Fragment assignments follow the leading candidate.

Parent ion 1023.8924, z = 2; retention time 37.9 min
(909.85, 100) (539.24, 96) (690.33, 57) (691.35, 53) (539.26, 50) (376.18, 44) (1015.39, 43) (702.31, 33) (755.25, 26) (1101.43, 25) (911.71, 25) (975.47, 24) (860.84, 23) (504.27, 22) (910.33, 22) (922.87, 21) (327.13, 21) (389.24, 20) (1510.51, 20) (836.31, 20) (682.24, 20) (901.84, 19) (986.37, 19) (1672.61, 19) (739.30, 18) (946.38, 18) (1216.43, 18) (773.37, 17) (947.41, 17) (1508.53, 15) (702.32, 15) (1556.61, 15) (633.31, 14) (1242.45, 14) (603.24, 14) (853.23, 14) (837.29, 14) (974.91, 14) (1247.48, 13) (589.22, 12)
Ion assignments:
376.18  b3
389.24  y3
504.27  y4
539.24  b4
603.24  internal FYYE
633.31  y5
690.33  y6
702.31  b5
836.31  y13^2
860.84  y14-H3PO4^2
909.85  y14^2
946.38  b7
974.91  precursor-H3PO4^2
986.37  y8
1015.39  precursor-NH3^2
1216.43  y10
1247.48  y11-H3PO4
1508.53  y12
Peptide: DIFYYEDDS[Phospho]EGEDIEK, 99%
Modifications: phosphorylation on S9 | Bond coverage: 11 of 15 | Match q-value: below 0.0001 | Source protein: Transcription termination factor 1 (TTF1, Q15361) | Location: 864-879 | Observed mass: 2045.770 Da | Residues whose order the peaks leave open: D1-I2, S9-E10, I14-K16

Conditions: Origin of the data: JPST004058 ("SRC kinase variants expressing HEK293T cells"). The sample is from Homo sapiens. Lysate digested with EasyPep Mini kit; phosphopeptides enriched with High-Select TiO2 kit; LC-MS/MS. Experimental condition: strain: HEK293T; material: cell lysate; extract: TiO2 phosphopeptide enrichment. Digestion protease: trypsin.